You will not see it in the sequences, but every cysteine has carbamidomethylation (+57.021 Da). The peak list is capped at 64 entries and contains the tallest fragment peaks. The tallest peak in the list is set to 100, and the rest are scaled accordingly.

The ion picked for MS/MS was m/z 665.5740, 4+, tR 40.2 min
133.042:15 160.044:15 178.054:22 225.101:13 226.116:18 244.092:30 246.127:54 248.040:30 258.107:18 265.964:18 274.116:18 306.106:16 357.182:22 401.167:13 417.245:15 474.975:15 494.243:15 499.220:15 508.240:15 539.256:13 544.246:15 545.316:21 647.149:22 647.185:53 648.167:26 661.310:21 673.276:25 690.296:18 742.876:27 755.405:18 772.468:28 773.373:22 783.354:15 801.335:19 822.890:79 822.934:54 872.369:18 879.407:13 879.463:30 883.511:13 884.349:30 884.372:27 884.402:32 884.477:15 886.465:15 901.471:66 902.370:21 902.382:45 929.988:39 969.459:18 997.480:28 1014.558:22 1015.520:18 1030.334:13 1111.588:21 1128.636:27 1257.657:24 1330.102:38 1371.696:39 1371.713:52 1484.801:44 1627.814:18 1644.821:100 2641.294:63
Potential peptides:
1. NKDGEEQTICINENIENIQNRK 99%
Mods: only the fixed ones | Calculated mass: 2658.2668 Da | Precursor error: +0.1 ppm | Share of listed intensity explained: 38% | Bonds covered: 11 of 21 | Observed mass: 2658.267 Da | Order not shown by the fragments: N1-E5, E13-N14, E16-I18, Q19-K22
Peak annotations:
Imm-C(cam): 133.042
b_2-17: 226.116
b_7^2: 401.167
b_9^2: 508.240
b_5: 544.246
y_4: 545.316
precursor-17^4: 661.310
b_6: 673.276
y_6-17: 755.405
b_7: 801.335
y_14^2: 879.463
b_8-18: 884.372
y_7: 901.471
b_8: 902.382
y_15^2: 929.988
y_8: 1014.558
y_9-17: 1111.588
y_10: 1257.657
y_11: 1371.696
y_12: 1484.801
y_13-17: 1627.814
y_13: 1644.821

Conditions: The peptides result from digestion with trypsin.